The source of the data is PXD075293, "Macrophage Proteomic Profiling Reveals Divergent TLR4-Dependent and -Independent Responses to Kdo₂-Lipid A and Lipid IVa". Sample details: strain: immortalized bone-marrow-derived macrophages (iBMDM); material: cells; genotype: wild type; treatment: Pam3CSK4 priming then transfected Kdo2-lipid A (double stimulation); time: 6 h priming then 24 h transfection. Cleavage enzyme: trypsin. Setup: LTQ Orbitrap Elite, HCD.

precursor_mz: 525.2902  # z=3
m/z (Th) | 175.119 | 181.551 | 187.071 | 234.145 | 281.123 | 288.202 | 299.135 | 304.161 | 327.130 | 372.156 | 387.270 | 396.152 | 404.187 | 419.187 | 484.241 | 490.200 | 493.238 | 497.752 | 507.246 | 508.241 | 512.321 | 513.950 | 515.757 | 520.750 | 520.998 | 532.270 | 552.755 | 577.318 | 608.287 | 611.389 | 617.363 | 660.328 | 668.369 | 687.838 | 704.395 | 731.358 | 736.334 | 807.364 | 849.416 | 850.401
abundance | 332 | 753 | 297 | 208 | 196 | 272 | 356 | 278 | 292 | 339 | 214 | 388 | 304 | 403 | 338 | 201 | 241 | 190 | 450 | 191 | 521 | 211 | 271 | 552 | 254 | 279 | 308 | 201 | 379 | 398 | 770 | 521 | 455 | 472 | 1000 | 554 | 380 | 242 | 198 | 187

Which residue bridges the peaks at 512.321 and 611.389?
The difference is 99.068, which corresponds to valine (V), residue mass 99.068.

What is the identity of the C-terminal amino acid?
Lysine (K)

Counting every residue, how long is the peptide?
The peptide has 15 residues.

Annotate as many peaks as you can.
234.145 [y2], 507.246 [y5], 608.287 [y6], 736.334 [y7], 850.401 [y8], 512.321 [b5], 611.389 [b6]

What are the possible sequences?
KVANVVINQTASDSK
How sure: 0.99

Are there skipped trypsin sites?
1, C-terminal to K1.

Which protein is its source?
B-TFIID TATA-box binding protein associated factor 1 (Btaf1, E9QAE3), residues 247 to 261.

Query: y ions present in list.
y2, y5, y6, y7 and y8.